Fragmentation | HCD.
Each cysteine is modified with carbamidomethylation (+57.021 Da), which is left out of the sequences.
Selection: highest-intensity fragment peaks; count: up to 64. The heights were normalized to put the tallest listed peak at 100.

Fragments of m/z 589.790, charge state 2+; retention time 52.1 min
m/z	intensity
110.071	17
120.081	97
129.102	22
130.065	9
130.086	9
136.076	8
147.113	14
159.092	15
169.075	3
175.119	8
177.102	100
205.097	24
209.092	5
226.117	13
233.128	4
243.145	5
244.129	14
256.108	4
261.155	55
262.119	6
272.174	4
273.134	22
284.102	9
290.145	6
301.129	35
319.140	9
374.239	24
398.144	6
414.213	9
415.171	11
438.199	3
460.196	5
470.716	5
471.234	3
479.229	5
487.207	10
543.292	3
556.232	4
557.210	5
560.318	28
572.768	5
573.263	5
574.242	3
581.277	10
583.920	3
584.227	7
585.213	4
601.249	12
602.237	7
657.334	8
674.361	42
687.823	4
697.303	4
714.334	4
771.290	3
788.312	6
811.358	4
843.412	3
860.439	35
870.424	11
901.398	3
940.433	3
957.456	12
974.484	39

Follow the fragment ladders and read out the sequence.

Neutral mass 1177.565 Da (precursor m/z 589.790, 2+).

y ions read from the C-terminal end; the starting point is water plus a proton (19.018):
y1 147.113: +128.095 = K
y2 261.155: +114.042 = N
y3 374.239: +113.084 = L/I
y4 560.318: +186.079 = W
y5 674.361: +114.043 = N
y6 860.439: +186.078 = W
y7 974.484: +114.045 = N
Step from the last y ion to MH+: 204.09 = a mass that would fit F + G

We read the b series from the N-terminus, starting from a proton (1.007):
b2 205.097: +204.090 = a mass that would fit F + G
b3 319.140: +114.043 = N

Result: {204.090}NWNWLNK, incomplete where a mass is shown. L stands for leucine or isoleucine, which have the same mass.

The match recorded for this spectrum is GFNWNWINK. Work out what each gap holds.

GF accounts for the 204.090 gap (calc. 204.090).
The peptide's calculated mass is 1177.567 Da.

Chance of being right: 99%
Peaks accounted for: 120.08 is imm. F, 129.10 is y1-18, 130.09 is y1-17, 147.11 is y1, 159.09 is imm. W, 177.10 is a2, 205.10 is b2, 243.15 is y2-18, 244.13 is y2-17, 261.16 is y2, 262.12 is int. FN, 301.13 is b3-18, 319.14 is b3, 374.24 is y3, 414.21 is int. NWI, 415.17 is int. NWN, 479.23 is y7-17^2, 487.21 is b4-18, 543.29 is y4-17, 560.32 is y4, 581.28 is parent-17^2, 601.25 is b5-18, 602.24 is b5-17, 657.33 is y5-17, 674.36 is y5, 788.31 is b6-17, 843.41 is y6-17, 860.44 is y6, 901.40 is b7-17, 957.46 is y7-17, 974.48 is y7